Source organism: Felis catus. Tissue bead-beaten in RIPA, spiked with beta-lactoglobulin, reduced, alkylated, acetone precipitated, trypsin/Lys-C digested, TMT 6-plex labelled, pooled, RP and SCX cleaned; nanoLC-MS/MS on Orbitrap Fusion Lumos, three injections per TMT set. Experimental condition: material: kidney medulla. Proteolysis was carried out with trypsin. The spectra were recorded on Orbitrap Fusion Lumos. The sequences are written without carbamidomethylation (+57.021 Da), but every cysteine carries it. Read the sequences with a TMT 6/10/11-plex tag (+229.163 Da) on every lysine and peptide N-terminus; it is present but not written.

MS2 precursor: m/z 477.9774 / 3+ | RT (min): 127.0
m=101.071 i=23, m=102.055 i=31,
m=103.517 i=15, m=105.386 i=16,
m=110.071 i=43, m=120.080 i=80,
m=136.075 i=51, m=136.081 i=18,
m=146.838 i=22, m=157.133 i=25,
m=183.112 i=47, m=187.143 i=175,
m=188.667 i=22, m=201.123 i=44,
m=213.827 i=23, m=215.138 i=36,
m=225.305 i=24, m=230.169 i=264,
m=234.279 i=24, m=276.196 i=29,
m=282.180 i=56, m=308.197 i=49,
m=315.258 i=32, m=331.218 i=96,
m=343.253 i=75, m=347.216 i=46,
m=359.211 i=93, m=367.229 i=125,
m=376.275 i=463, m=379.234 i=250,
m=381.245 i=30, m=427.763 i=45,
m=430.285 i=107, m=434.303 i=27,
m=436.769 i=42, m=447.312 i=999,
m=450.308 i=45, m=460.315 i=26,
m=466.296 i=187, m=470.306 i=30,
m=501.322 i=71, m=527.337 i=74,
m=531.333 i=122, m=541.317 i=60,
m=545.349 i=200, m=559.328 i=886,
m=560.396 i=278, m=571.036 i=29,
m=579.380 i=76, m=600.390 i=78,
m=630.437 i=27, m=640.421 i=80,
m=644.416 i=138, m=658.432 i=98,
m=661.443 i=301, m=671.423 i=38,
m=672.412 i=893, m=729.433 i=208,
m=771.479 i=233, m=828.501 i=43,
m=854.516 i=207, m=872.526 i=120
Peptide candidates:
1. LSEIVTLAK, probability 99%
Elemental formula: C60[13C]8H120N12[15N]2O18
Theoretical neutral mass: 1430.9114 Da
Precursor error: -0.7 ppm
Cleavages seen: 8 of 8
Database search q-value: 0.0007
Organism: Felis catus
Order not shown by the fragments: none
Fragment assignments:
m=101.071 i=23 unknown, m=102.055 i=31 Imm-E,
m=103.517 i=15 unknown, m=105.386 i=16 unknown,
m=110.071 i=43 unknown, m=120.080 i=80 unknown,
m=136.075 i=51 unknown, m=136.081 i=18 unknown,
m=146.838 i=22 unknown, m=157.133 i=25 unknown,
m=183.112 i=47 int. VT-H2O, m=187.143 i=175 int. TL-CO,
m=188.667 i=22 unknown, m=201.123 i=44 int. VT,
m=213.827 i=23 unknown, m=215.138 i=36 int. TL,
m=225.305 i=24 unknown, m=230.169 i=264 intact tag,
m=234.279 i=24 unknown, m=276.196 i=29 unknown,
m=282.180 i=56 unknown, m=308.197 i=49 unknown,
m=315.258 i=32 a1+, m=331.218 i=96 unknown,
m=343.253 i=75 b1+, m=347.216 i=46 unknown,
m=359.211 i=93 unknown, m=367.229 i=125 unknown,
m=376.275 i=463 y1+, m=379.234 i=250 unknown,
m=381.245 i=30 unknown, m=427.763 i=45 unknown,
m=430.285 i=107 b2+, m=434.303 i=27 unknown,
m=436.769 i=42 unknown, m=447.312 i=999 y2+,
m=450.308 i=45 unknown, m=460.315 i=26 unknown,
m=466.296 i=187 unknown, m=470.306 i=30 unknown,
m=501.322 i=71 unknown, m=527.337 i=74 unknown,
m=531.333 i=122 a3+, m=541.317 i=60 b3-H2O+,
m=545.349 i=200 unknown, m=559.328 i=886 b3+,
m=560.396 i=278 y3+, m=571.036 i=29 unknown,
m=579.380 i=76 unknown, m=600.390 i=78 unknown,
m=630.437 i=27 unknown, m=640.421 i=80 unknown,
m=644.416 i=138 y4-NH3+, m=658.432 i=98 unknown,
m=661.443 i=301 y4+, m=671.423 i=38 unknown,
m=672.412 i=893 b4+, m=729.433 i=208 unknown,
m=771.479 i=233 b5+, m=828.501 i=43 unknown,
m=854.516 i=207 b6-H2O+, m=872.526 i=120 b6+